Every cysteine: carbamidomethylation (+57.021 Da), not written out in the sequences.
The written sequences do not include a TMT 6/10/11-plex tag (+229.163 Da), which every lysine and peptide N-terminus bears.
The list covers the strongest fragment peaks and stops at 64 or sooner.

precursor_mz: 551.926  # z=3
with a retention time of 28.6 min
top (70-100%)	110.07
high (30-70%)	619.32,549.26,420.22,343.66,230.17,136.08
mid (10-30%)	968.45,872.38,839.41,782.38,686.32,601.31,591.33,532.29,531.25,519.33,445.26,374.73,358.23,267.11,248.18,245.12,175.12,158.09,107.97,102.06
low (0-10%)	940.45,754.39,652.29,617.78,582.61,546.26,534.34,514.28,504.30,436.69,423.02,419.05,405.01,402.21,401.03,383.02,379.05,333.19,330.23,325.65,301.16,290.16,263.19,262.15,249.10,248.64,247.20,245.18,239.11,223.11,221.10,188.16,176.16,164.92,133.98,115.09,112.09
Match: QSSSYGQ(+0.98)HESASR (very high)
Modifications: deamidation on Q7
Elemental formula: C64[13C]4H105N20[15N]O27
Calculated mass: 1652.7593 Da
Bonds covered: 12 of 12
From protein: Hornerin (HRNR, Q86YZ3)
Protein's organism: Homo sapiens
Assigned peaks:
| m/z | ion |
|---|---|
| 175.12 | y1 +R |
| 262.15 | y2 +S |
| 333.19 | y3 +A |
| 420.22 | y4 +S |
| 549.26 | y5 +E |
| 686.32 | y6 +H |
| 343.66 | y6²⁺ |
| 872.38 | y8 +GQ(+0.98) |
| 436.69 | y8²⁺ |
| 358.23 | b1 +Q |
| 445.26 | b2 +S |
| 532.29 | b3 +S |
| 619.32 | b4 +S |
| 782.38 | b5 +Y |
| 839.41 | b6 +G |
| 968.45 | b7 +Q(+0.98) |
| 617.78 | b9²⁺ +HE |
| 158.09 | y1-NH3 |
| 245.12 | y2-NH3 |
| 402.21 | y4-H2O |
| 531.25 | y5-H2O |
| 514.28 | b3-H2O |
| 601.31 | b4-H2O |
| 652.29 | b10-H2O²⁺ |
| 330.23 | a1 |
| 504.30 | a3 |
| 591.33 | a4 |
| 754.39 | a5 |
| 940.45 | a7 |
| 239.11 | internal Q(+0.98)H-CO |
| 267.11 | internal Q(+0.98)H |
| 102.06 | immonium E |
| 110.07 | immonium H |
| 112.09 | immonium R-NH3 |
| 136.08 | immonium Y |
| 230.17 | cleaved tag |

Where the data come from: Taxonomy: Mus musculus. Enzyme used for proteolysis: trypsin. Mass spectrometer Q Exactive Plus, fragmentation HCD.